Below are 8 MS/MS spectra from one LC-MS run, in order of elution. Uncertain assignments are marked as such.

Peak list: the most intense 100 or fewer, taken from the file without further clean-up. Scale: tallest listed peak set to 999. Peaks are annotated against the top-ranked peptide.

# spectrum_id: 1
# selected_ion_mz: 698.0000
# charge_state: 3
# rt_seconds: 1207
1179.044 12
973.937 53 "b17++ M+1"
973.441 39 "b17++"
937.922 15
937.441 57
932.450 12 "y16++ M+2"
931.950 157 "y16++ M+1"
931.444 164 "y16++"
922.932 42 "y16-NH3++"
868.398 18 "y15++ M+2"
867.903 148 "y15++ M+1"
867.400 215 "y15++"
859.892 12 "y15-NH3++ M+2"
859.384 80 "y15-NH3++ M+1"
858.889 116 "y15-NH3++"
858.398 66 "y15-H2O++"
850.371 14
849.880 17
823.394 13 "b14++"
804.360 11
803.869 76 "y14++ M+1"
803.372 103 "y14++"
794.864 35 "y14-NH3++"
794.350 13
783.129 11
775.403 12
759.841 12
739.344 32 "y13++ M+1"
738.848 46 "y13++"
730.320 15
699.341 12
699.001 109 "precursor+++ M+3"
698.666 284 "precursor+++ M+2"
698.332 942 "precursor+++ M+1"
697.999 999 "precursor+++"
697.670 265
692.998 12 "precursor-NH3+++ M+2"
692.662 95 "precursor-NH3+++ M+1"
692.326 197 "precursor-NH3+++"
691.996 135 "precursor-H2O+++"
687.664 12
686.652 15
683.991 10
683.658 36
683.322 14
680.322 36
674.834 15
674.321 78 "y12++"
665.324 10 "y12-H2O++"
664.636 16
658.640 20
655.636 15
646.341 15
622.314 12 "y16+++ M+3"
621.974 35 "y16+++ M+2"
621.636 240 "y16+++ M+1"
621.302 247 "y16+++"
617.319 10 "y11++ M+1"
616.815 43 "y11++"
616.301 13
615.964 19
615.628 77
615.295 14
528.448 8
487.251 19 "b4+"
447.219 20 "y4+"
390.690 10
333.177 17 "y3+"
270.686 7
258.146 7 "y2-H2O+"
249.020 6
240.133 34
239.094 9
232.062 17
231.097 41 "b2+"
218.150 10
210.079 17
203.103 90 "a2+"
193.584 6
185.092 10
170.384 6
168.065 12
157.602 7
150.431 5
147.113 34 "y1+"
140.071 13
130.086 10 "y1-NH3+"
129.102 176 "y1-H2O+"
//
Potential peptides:
1) TEKQEEDRATEEAKNGEK [very high]
Mods: none
Molecular formula: C83H138N26O37
Calculated mass: 2090.9716 Da
Precursor error: +3.1 ppm
Bond coverage: 9 of 17
Precursor neutral mass: 2090.978 Da
Residues whose order the peaks leave open: T1-E2, R8-K14, G16-E17

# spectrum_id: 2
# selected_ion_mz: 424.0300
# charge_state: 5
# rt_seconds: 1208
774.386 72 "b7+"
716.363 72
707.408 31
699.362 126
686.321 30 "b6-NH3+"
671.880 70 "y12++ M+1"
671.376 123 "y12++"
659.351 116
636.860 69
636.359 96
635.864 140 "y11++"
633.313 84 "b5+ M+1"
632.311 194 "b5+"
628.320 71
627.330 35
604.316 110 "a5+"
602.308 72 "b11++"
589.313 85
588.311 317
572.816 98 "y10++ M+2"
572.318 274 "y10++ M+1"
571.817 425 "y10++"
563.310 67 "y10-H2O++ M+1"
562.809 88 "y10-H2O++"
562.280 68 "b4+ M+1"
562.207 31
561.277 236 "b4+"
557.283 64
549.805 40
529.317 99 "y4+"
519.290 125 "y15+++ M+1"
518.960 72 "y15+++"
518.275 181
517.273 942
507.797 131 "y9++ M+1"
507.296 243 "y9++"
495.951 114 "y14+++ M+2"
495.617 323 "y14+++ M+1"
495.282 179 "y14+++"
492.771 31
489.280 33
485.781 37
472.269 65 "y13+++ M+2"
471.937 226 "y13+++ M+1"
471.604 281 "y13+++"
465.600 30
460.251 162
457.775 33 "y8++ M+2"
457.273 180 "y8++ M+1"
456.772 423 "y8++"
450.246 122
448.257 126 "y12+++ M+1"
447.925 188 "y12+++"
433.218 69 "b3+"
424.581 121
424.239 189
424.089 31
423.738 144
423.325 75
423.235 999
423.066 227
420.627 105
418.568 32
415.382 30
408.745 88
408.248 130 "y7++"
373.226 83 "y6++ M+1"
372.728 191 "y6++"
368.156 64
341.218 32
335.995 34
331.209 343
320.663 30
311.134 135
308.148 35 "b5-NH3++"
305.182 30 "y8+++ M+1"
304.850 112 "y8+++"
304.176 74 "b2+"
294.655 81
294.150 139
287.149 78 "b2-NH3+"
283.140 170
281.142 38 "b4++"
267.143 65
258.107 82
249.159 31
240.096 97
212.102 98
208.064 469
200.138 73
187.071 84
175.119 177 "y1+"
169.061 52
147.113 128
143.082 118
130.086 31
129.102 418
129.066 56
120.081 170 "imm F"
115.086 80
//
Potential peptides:
1) FREQAAAAKETPASKPTRR selected as M+1 [high]
Mods: none
Molecular formula: C90H151N31O28
Calculated mass: 2114.1345 Da
Bond coverage: 14 of 18
Precursor neutral mass: 2115.114 Da (M+1 peak)
Residues whose order the peaks leave open: F1-R2, S14-K15, P16-R18

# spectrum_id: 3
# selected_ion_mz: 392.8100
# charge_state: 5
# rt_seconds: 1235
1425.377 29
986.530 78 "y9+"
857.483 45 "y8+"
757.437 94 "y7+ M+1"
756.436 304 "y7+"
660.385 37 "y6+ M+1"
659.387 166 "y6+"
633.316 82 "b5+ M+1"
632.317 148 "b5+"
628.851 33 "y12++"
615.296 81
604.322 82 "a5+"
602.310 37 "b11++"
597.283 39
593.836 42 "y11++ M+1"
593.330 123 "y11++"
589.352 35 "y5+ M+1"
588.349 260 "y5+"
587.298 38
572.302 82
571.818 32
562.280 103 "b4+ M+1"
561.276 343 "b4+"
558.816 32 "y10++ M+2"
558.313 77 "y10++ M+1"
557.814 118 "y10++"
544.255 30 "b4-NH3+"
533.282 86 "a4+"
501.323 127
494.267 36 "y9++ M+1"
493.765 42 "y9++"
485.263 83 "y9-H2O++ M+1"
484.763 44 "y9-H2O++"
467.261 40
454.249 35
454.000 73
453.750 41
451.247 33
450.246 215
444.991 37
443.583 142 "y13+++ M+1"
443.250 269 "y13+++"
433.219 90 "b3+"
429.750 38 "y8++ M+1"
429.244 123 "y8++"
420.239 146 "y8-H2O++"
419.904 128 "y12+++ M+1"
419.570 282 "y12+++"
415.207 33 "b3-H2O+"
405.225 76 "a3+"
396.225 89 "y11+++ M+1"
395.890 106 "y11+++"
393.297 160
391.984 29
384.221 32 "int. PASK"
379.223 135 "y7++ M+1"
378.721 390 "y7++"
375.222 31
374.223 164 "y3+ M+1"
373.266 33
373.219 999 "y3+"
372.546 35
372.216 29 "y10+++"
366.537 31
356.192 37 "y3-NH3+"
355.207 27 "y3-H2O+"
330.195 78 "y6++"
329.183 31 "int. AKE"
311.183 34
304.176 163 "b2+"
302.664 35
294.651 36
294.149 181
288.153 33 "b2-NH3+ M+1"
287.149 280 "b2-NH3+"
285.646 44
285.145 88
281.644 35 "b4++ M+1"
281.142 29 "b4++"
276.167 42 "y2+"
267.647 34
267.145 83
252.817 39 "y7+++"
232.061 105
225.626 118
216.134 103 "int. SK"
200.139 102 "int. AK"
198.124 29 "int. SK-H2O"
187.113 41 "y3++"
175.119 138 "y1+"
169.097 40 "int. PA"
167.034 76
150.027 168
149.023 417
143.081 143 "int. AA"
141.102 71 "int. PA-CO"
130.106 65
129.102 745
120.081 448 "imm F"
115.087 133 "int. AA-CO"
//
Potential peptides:
1) FREQAAAAKETPASKPTR selected as M+1 [high]
Mods: none
Molecular formula: C84H139N27O27
Calculated mass: 1958.0334 Da
Bond coverage: 15 of 17
Precursor neutral mass: 1959.014 Da (M+1 peak)
Residues whose order the peaks leave open: F1-R2, S14-K15

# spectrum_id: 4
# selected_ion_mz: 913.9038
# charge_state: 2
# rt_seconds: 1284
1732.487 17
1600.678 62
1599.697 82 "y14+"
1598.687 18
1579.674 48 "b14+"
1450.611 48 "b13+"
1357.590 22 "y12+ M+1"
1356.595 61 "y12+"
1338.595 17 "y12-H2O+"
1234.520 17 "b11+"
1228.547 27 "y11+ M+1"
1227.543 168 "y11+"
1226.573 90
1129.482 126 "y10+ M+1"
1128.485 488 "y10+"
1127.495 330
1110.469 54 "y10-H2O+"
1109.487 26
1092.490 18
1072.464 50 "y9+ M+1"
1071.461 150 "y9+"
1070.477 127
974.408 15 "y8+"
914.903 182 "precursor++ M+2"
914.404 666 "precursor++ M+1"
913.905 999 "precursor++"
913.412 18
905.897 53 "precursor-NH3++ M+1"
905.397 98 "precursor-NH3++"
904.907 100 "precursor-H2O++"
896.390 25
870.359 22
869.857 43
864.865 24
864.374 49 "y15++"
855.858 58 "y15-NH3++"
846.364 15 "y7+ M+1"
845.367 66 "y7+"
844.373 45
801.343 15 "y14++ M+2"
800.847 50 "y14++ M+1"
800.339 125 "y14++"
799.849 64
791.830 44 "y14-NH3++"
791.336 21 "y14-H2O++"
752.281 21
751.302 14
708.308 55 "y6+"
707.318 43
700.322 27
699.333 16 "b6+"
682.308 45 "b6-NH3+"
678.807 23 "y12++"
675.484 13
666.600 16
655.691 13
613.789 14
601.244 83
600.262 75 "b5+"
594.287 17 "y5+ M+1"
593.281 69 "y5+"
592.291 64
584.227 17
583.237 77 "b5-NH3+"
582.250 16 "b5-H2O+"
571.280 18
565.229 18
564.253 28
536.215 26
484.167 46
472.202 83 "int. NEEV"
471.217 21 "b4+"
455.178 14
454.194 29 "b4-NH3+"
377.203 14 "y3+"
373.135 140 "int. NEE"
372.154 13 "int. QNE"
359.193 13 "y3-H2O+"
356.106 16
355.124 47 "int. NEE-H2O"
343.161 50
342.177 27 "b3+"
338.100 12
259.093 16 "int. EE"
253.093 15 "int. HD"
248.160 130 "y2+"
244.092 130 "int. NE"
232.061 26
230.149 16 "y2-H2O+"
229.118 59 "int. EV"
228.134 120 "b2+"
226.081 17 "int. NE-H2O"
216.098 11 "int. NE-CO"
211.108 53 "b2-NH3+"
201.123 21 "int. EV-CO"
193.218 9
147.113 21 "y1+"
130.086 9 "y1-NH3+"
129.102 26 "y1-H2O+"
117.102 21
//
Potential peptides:
1) VQNEEVGPEHDSQ(+0.98)ETK [moderate]
2) VQN(+0.98)EEVGPEHDSQETK [very low]
3) VQ(+0.98)NEEVGPEHDSQETK [very low]
Precursor neutral mass: 1825.793 Da

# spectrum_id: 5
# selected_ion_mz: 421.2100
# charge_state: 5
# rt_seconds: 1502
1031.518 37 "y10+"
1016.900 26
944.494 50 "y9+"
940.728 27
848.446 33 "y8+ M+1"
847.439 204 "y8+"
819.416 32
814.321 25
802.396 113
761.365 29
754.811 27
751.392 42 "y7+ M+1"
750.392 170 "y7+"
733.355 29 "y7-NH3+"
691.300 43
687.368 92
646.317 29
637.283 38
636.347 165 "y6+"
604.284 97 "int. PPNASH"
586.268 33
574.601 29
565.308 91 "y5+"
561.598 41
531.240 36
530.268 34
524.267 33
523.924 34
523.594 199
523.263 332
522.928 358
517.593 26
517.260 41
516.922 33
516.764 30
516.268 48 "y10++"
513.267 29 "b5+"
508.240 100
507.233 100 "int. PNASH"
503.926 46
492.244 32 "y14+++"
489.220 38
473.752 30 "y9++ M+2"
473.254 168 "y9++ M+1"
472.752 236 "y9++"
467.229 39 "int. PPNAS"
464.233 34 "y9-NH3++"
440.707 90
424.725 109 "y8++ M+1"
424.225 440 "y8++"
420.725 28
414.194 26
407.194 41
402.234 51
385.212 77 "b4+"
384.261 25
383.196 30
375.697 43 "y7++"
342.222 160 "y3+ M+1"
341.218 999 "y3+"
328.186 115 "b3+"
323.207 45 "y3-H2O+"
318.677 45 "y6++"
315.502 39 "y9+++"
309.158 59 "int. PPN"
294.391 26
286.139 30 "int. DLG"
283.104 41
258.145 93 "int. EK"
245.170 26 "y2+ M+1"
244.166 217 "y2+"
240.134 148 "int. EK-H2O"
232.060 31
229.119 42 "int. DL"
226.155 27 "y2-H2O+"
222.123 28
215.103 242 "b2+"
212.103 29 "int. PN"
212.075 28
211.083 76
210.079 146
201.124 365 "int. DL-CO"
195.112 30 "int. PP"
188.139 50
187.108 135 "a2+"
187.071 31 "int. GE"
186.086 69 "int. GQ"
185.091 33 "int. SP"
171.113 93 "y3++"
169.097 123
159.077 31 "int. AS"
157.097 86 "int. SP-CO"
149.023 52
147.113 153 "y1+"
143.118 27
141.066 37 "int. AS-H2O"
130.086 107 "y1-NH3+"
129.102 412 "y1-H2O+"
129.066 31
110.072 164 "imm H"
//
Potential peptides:
1) VDLGQN(+0.98)GEEKSPPNASHPPK [high]
Mods: deamidation on N6
Molecular formula: C89H140N26O33
Calculated mass: 2101.0076 Da
Precursor error: +2.9 ppm
Bond coverage: 14 of 19
Precursor neutral mass: 2101.014 Da
Residues whose order the peaks leave open: V1-D2, G7-K10, S16-H17

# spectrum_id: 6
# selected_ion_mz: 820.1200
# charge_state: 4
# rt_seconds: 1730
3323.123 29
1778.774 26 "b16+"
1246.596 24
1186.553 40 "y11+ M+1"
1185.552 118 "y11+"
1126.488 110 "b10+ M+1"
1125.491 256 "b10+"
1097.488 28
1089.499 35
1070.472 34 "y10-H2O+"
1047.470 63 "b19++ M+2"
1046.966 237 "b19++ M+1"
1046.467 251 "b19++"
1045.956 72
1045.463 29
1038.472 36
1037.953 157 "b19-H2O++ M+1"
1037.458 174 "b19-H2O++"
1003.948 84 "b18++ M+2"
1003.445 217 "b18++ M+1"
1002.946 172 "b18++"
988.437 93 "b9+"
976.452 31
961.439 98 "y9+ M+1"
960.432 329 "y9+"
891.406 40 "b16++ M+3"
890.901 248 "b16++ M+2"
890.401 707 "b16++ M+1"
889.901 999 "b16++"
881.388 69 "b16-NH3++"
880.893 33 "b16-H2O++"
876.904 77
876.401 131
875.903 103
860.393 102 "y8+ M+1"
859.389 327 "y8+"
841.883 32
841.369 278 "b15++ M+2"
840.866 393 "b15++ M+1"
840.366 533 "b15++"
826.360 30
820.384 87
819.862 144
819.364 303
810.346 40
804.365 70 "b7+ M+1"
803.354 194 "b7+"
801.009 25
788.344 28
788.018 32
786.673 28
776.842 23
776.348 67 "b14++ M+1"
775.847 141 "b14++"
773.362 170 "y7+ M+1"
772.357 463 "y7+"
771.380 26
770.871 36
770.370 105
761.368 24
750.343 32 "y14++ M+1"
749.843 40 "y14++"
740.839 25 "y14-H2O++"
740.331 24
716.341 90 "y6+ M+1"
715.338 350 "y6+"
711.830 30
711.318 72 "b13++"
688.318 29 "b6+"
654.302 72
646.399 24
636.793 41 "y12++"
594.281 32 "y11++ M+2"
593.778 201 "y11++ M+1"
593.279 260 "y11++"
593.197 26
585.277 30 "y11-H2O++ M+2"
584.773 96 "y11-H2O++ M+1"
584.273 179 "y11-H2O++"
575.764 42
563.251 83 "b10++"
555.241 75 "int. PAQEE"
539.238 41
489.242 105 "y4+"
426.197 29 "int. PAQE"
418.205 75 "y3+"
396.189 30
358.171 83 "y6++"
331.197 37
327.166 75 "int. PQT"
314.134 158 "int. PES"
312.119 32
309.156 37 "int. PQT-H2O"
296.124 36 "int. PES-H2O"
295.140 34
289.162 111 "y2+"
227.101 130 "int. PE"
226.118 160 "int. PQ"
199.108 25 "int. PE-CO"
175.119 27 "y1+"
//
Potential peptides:
1) RSSEEVDGQHPAQEEVPESPQTSGPEAENR selected as M+1 [high]
Mods: none
Molecular formula: C132H206N42O56
Calculated mass: 3275.4563 Da
Bond coverage: 18 of 29
Precursor neutral mass: 3276.451 Da (M+1 peak)
Residues whose order the peaks leave open: R1-V6, G8-Q9, P11-Q13, P17-E18, P20-Q21, P25-E26

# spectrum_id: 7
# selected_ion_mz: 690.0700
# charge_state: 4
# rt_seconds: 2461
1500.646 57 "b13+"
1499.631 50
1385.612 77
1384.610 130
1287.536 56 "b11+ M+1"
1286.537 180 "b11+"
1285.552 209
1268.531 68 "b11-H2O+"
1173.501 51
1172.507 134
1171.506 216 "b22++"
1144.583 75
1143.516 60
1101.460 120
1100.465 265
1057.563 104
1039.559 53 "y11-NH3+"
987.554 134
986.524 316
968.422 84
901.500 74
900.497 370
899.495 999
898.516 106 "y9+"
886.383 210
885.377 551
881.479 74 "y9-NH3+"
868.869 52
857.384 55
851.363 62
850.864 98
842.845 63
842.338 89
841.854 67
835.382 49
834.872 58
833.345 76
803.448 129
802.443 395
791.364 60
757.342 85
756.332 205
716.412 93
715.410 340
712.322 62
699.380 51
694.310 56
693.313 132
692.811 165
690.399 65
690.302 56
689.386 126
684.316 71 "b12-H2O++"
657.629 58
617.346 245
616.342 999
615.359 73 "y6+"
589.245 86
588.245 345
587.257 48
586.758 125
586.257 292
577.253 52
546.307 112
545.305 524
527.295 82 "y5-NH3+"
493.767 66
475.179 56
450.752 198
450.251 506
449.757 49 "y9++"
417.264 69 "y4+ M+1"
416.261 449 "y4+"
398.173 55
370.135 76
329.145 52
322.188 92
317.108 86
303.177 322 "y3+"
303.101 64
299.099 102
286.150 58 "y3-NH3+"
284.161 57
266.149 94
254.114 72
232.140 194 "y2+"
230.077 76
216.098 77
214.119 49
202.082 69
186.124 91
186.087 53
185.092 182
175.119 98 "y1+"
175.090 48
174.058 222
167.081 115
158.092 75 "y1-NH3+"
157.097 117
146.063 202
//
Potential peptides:
1) (+43.01)-MEERPAETNANVDNSASPSVAQLAGR [high]
Mods: carbamylation on the N-terminus
Molecular formula: C110H181N37O44S
Calculated mass: 2756.2784 Da
Precursor error: -10.0 ppm
Bond coverage: 8 of 25
Precursor neutral mass: 2756.251 Da
Residues whose order the peaks leave open: M1-N11, V12-D13, N14-S17, P18-V20, A21-Q22

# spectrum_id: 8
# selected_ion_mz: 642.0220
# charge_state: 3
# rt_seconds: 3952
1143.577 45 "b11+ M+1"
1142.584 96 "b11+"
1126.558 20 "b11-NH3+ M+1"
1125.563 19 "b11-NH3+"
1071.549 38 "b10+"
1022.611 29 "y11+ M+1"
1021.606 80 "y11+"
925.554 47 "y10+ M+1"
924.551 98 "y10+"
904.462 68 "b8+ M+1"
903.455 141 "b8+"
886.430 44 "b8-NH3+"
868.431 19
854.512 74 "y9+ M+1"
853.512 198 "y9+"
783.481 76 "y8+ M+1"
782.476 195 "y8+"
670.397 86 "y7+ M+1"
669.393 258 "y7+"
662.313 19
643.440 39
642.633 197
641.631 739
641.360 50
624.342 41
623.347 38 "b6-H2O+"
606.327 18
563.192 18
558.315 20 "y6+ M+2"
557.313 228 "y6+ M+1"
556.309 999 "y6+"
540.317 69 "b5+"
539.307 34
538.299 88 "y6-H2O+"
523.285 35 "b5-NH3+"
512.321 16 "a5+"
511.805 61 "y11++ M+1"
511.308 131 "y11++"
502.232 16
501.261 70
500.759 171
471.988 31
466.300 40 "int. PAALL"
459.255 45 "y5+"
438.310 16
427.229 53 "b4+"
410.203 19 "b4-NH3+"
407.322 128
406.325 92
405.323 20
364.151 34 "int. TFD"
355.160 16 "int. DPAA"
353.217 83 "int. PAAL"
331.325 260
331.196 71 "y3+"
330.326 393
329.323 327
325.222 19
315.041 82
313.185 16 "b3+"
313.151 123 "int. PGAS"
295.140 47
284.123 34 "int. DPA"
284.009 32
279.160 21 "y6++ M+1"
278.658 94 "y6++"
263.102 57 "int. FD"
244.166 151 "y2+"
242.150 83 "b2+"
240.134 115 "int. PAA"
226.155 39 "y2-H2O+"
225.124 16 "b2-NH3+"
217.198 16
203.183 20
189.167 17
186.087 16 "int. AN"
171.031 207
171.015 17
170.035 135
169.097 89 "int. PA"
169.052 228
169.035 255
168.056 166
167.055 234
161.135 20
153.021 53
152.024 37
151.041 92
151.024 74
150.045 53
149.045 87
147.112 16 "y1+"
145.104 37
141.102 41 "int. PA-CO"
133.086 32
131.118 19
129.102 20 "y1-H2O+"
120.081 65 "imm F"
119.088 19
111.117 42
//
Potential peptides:
1) LQANLTFDPAALLPGASPK [very high]
Mods: none
Molecular formula: C88H142N22O26
Calculated mass: 1923.0466 Da
Precursor error: -1.2 ppm
Bond coverage: 14 of 18
Precursor neutral mass: 1923.044 Da
Residues whose order the peaks leave open: L1-Q2, T6-D8, G15-A16

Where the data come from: This one is from Homo sapiens. Digest: trypsin. Fragment ions were generated by HCD.